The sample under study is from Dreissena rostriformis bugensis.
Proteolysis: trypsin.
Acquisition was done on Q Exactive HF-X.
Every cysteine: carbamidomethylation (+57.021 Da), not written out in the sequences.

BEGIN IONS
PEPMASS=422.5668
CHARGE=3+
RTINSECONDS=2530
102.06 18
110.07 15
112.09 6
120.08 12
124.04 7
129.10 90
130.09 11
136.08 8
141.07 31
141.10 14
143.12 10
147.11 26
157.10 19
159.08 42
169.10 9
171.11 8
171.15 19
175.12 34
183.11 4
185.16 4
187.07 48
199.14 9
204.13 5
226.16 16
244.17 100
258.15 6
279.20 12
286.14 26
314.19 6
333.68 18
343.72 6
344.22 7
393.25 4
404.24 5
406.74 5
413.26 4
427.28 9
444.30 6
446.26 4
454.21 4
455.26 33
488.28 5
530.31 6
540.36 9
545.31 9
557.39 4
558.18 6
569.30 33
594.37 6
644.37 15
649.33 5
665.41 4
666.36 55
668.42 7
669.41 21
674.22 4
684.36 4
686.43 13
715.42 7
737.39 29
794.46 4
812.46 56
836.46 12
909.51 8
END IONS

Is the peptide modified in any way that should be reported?
No reportable modification.

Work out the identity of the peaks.
y1 147.11, y2 244.17, y6 715.42, y7 812.46, y7²⁺ 406.74, y8 909.51, y8²⁺ 455.26, b2 187.07, b3 286.14, y1-H2O 129.10, y1-NH3 130.09, y2-H2O 226.16, y7-H2O 794.46, y8-H2O²⁺ 446.26, a2 159.08, a3 258.15, int PTVRD 569.30, int PPTVRD 666.36, imm. E 102.06, imm. R-NH3 112.09

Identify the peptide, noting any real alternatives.
GEVAPPTVRDPK
Probability correct: 99%